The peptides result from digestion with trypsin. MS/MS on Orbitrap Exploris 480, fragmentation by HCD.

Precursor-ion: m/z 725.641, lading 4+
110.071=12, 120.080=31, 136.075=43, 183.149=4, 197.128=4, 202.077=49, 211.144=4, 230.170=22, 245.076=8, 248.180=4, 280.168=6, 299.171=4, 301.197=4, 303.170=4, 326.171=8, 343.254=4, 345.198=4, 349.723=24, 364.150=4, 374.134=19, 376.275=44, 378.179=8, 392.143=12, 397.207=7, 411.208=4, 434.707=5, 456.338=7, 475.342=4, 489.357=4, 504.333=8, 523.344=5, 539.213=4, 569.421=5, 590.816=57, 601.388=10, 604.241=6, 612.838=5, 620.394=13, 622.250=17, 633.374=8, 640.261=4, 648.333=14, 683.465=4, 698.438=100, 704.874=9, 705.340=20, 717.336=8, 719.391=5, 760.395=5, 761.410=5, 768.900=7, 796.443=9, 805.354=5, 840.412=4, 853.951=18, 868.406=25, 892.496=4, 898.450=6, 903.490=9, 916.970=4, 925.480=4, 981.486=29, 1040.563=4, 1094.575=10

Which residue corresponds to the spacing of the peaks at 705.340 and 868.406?
The separation is 163.066, consistent with tyrosine (Y) at residue mass 163.063.

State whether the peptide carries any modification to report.
Yes, it has a TMT 6/10/11-plex tag on the N-terminus, carbamidomethylation on C3, deamidation on N20 and a TMT 6/10/11-plex tag on K21.

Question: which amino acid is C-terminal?
Lysine (K).

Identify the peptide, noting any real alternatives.
[TMT6plex]-TVC[Carbamidomethyl]DYLIVGLQIDPSHDRPN[Deamidated]K[TMT6plex] [95%]

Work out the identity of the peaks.
y1 376.28, y8^2 590.82, y9^2 648.33, y10^2 704.87, y11^2 768.90, y13^2 853.95, y14^2 903.49, b4 705.34, b5 868.41, b6 981.49, b7 1094.58, y11-NH3^2 760.40, a5 840.41, GLQ internal 299.17, IDP internal 326.17, immonium H 110.07, immonium Y 136.08, intact tag 230.17

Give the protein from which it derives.
Glycerol-3-phosphate cytidylyltransferase (EG352_00290, A0A1Z3VYK0, Chryseobacterium indologenes), residues 29 to 49; the same sequence is also encoded elsewhere (other genes: 1).

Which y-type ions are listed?
y1, y8, y9, y10, y11, y13 and y14.

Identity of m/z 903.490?
The peak at m/z 903.490 comes from y14^2, that is, the last 14 residues (VGLQIDPSHDRPNK), charge 2+.

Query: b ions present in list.
b4, b5, b6 and b7.